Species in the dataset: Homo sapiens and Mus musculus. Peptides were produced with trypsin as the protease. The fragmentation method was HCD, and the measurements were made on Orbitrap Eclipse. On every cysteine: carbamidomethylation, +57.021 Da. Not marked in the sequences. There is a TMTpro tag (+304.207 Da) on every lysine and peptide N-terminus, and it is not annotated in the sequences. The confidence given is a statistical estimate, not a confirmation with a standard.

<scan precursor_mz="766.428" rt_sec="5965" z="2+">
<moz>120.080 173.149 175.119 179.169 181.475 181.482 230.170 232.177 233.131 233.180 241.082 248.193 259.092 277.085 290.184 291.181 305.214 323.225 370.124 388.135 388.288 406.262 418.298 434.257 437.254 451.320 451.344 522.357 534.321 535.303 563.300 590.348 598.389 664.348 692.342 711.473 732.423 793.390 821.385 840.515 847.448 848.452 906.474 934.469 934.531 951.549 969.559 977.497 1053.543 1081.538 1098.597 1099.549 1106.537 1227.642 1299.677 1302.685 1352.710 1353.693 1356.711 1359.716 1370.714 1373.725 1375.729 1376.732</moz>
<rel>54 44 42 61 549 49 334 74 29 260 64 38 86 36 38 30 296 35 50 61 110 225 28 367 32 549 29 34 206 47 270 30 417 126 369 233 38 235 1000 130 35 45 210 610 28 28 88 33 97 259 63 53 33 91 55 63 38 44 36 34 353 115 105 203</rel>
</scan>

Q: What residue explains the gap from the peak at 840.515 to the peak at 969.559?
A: Observed 129.044, residue mass 129.043, matched to glutamate (E).

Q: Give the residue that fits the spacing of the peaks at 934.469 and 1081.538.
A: The gap amounts to 147.069; the matching residue is phenylalanine (F) at residue mass 147.068.

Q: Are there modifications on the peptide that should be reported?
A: None.

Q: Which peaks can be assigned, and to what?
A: 120.080 is imm. F | 241.082 is EE-H2O internal | 259.092 is EE internal | 305.214 is tag ion | 370.124 is EEE-H2O internal | 388.135 is EEE internal | 406.262 is a(1)+ | 434.257 is b(1)+ | 451.320 is y(1)+ | 535.303 is a(2)+ | 563.300 is b(2)+ | 598.389 is y(2)+ | 664.348 is a(3)+ | 692.342 is b(3)+ | 711.473 is y(3)+ | 793.390 is a(4)+ | 821.385 is b(4)+ | 840.515 is y(4)+ | 906.474 is a(5)+ | 934.469 is b(5)+ | 951.549 is y(5)-H2O+ | 969.559 is y(5)+ | 1053.543 is a(6)+ | 1081.538 is b(6)+ | 1098.597 is y(6)+

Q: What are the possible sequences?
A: EEEELFK, probability 0.99

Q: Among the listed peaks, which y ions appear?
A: y1, y2, y3, y4, y5 and y6.

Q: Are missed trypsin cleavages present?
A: No missed cleavages.